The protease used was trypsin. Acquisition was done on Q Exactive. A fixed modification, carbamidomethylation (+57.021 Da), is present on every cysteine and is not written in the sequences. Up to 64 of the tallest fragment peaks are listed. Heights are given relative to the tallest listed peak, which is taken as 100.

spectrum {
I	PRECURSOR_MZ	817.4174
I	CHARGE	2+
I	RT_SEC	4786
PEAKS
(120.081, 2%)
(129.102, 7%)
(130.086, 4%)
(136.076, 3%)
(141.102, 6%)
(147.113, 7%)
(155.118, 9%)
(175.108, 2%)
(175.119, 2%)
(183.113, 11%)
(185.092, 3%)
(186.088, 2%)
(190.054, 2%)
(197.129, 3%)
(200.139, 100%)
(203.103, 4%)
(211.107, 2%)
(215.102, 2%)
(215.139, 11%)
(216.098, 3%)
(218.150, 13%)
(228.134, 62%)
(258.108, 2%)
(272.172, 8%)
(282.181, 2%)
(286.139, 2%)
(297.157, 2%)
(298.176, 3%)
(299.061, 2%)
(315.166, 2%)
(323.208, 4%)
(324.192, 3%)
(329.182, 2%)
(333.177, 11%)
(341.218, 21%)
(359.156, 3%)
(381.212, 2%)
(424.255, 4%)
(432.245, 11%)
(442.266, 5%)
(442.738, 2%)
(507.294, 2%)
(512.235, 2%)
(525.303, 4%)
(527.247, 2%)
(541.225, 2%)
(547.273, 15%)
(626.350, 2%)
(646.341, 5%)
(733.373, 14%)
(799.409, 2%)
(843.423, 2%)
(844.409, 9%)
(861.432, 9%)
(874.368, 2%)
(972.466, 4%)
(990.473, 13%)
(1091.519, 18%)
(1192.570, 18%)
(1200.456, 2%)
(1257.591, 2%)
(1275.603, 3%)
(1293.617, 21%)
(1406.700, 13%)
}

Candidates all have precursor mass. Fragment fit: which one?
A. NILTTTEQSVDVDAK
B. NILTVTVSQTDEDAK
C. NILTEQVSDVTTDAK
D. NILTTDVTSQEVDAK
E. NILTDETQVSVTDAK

Candidate A: NILTTTEQSVDVDAK.

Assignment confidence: confident, 99%
Fragment assignments: [(200.139, "a2"), (228.134, "b2"), (1293.617, "y12"), (341.218, "b3"), (1091.519, "y10"), (1192.570, "y11"), (547.273, "y5"), (733.373, "y7"), (218.150, "y2"), (990.473, "y9"), (1406.700, "y13"), (333.177, "y3"), (432.245, "y4"), (215.139, "LT internal"), (844.409, "y8-NH3"), (861.432, "y8"), (129.102, "y1-H2O"), (147.113, "y1"), (442.266, "b4"), (646.341, "y6"), (424.255, "b4-H2O"), (323.208, "b3-H2O"), (130.086, "y1-NH3"), (525.303, "b5-H2O"), (203.103, "TT internal"), (972.466, "y9-H2O"), (185.092, "TT-H2O internal"), (216.098, "QS internal"), (359.156, "TEQ internal"), (197.129, "LT-H2O internal"), (324.192, "b3-NH3"), (1275.603, "y12-H2O"), (626.350, "b6-H2O"), (211.107, "b2-NH3"), (215.102, "VD internal"), (315.166, "y3-H2O"), (258.108, "EQ internal"), (286.139, "VDA internal"), (843.423, "y8-H2O"), (175.108, "TT-CO internal")]